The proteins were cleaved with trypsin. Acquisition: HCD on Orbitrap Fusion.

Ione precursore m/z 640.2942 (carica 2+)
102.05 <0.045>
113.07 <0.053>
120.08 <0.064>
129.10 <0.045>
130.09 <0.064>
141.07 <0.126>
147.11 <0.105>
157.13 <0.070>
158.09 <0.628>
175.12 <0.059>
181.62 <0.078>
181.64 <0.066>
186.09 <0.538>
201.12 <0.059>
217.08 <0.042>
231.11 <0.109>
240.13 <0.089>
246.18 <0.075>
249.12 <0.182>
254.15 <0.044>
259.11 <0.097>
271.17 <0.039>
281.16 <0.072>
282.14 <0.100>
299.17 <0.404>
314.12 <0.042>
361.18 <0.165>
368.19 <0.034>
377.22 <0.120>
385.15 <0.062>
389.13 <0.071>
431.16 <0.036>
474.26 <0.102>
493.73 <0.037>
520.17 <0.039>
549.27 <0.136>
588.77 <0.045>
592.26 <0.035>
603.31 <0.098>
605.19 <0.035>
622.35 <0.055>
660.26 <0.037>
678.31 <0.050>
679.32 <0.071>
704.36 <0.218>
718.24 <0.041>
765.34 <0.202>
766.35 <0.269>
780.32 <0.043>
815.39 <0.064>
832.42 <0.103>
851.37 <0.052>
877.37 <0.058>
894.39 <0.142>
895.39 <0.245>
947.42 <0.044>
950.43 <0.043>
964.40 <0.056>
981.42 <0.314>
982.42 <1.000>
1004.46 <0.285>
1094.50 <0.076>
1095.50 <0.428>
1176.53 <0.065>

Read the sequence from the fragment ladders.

In neutral form, the 2+ precursor at m/z 640.2942 has a mass of 1278.574 Da.

Take water plus a proton (19.018) as the start and read the y series from the C-terminus:
y1 147.11: +128.09 = K
y2 246.18: +99.07 = V
y3 377.22: +131.04 = M
y5 549.27: +172.05 = a gap that may be D + G (this step gives no order)
y6 678.31: +129.04 = E
y7 765.34: +87.03 = S
y8 894.39: +129.05 = E
y9 981.42: +87.03 = S
y10 1094.50: +113.08 = L/I
MH+ exceeds the last y ion by 185.08, corresponding to a gap that may be A + N, or G + Q (this step gives no order)

b fragments, read from the N-terminus, starting with one proton (1.007):
b2 186.09: +185.08 = a gap that may be A + N, or G + Q (this step gives no order)
b3 299.17: +113.08 = L/I

That gives [185.08]LSESE[172.05]MVK; these steps do not settle the rest. L = Leu or Ile.

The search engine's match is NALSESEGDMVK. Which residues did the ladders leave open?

The gap of 185.08 is NA, calculated 185.080.
The gap of 172.05 is GD, calculated 172.048.
Whole peptide: calculated 1278.576 Da, measured 1278.574.

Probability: 0.99
Matched peaks: 102.05 [immonium E] | 129.10 [y1-H2O] | 130.09 [y1-NH3] | 147.11 [y1] | 158.09 [a2] | 186.09 [b2] | 246.18 [y2] | 271.17 [a3] | 281.16 [b3-H2O] | 282.14 [b3-NH3] | 299.17 [b3] | 368.19 [b4-H2O] | 377.22 [y3] | 389.13 [SEGD internal] | 549.27 [y5] | 678.31 [y6] | 765.34 [y7] | 894.39 [y8] | 981.42 [y9] | 1094.50 [y10]